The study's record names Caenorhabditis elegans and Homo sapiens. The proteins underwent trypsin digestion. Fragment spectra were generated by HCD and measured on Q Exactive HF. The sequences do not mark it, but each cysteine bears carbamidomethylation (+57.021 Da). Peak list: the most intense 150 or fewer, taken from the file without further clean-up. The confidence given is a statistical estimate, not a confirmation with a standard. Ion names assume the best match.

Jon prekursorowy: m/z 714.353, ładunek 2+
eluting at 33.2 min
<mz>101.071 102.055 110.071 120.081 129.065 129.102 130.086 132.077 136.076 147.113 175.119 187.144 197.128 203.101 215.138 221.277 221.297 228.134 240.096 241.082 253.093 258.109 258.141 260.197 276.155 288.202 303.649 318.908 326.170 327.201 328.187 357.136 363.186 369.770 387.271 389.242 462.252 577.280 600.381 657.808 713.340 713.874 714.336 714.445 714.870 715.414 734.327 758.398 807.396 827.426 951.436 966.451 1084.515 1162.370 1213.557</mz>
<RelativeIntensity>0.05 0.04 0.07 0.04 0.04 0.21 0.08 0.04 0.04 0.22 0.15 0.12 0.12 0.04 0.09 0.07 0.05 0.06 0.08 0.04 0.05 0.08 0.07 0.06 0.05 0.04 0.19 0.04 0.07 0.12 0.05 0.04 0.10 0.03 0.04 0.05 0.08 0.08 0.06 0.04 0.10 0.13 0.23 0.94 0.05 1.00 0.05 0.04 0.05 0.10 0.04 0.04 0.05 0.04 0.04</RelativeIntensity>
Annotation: 101.071 [imm. Q] | 102.055 [imm. E] | 110.071 [imm. H] | 129.102 [y1-H2O] | 130.086 [y1-NH3] | 147.113 [y1] | 187.144 [a2] | 197.128 [b2-H2O] | 215.138 [b2] | 240.096 [internal EQ-H2O] | 253.093 [internal HD] | 258.109 [internal EQ] | 258.141 [y2-H2O] | 276.155 [y2] | 326.170 [b3-H2O] | 363.186 [y3] | 462.252 [y4] | 577.280 [y5] | 657.808 [y11^2+] | 827.426 [y7] | 966.451 [b8] | 1084.515 [y9] | 1213.557 [y10]
Sequence: LTEQELHDVSEK (99%)
Molecular formula: C60H98N16O24 | Calculated mass: 1426.6940 Da | Explained intensity: 33% | Cleavages seen: 9 of 11 | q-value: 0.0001 | Protein: Centrosomal protein of 95 kDa (CEP95, Q96GE4) | Residues: 363-374 | Neutral mass: 1426.691 Da | Residues whose order the peaks leave open: Q4-E5, L6-H7